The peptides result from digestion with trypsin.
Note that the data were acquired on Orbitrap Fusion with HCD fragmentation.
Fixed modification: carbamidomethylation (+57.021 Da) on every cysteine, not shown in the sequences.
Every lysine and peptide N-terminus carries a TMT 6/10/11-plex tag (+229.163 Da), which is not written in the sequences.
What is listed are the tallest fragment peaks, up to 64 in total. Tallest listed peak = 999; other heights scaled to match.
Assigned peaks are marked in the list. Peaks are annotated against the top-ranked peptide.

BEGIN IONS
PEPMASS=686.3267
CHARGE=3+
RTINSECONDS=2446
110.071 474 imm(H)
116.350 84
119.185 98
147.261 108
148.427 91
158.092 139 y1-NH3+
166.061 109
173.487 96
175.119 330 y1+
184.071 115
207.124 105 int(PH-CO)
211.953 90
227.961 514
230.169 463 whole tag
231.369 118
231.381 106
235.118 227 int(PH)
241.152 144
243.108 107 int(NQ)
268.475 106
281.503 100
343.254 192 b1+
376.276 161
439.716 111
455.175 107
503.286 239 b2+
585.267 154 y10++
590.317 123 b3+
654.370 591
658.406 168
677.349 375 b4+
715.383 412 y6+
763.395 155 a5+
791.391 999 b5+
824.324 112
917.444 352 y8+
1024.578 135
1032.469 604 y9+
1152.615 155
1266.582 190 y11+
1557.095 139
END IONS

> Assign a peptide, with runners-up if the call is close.
LCSSNPHDSDNQNALR
Confidence: 0.99